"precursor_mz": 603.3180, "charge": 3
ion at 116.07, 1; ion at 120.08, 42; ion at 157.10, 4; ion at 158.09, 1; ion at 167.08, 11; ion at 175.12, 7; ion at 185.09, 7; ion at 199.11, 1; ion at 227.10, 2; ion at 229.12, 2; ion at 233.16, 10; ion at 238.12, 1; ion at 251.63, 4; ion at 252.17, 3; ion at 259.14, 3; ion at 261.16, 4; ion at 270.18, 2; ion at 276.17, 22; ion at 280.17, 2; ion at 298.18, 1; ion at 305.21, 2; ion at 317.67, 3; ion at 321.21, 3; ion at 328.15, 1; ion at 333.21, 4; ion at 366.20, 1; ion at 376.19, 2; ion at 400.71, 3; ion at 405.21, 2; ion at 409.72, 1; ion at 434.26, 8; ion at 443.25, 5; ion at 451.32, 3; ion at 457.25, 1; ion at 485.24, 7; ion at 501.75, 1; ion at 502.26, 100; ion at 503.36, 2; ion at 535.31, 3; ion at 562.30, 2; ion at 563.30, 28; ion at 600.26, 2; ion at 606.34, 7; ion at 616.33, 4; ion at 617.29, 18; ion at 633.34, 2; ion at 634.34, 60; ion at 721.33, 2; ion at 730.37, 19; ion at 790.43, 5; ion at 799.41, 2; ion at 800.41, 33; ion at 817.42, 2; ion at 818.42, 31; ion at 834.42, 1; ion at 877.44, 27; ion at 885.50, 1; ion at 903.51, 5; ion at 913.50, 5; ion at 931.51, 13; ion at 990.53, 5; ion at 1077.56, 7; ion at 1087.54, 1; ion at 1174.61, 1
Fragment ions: 175.12: y1 +R | 276.17: y2 +T | 405.21: y3 +E | 502.26: y4 +P | 251.63: y4^2+ | 617.29: y5 +D | 730.37: y6 +L | 877.44: y7 +F | 990.53: y8 +I | 1077.56: y9 +S | 1174.61: y10 +P | 434.26: b1 +(tmtpro)-E | 563.30: b2 +E | 634.34: b3 +A | 818.42: b5 +PS | 931.51: b6 +I | 158.09: y1-17 | 259.14: y2-17 | 485.24: y4-17 | 600.26: y5-17 | 616.33: b3-18 | 800.41: b5-18 | 913.50: b6-18 | 535.31: a2 | 606.34: a3 | 790.43: a5 | 903.51: a6 | 157.10: internal PS-28 | 167.08: internal PS-18 | 185.09: internal PS | 199.11: internal PE-28 | 227.10: internal PE | 229.12: internal LD | 233.16: internal IF-28 | 261.16: internal IF | 280.17: internal PSI-18 | 298.18: internal PSI | 328.15: internal PET | 376.19: internal FLD | 120.08: imm. F | 305.21: tag ion
Sequence: (tmtpro)-EEAPSIFLDPETR
P(correct): 99%
Formula: C74[13C]7H127N17[15N]2O27; Mass error: -0.1 ppm; From protein: Propionyl-CoA carboxylase alpha chain, mitochondrial (Pcca, Q91ZA3); Residues: 297-309; Protein's organism: Mus musculus; Precursor neutral mass: 1806.932 Da; Cleavage: one end was not made by the enzyme

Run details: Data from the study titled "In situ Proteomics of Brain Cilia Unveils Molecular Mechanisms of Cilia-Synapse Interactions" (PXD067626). In terms of species, the sample is from Mus musculus. Experimental condition: extract: streptavidin-enriched biotinylated proteins; fraction: fraction 2. Digestion was done with trypsin. Spectra were acquired by HCD fragmentation.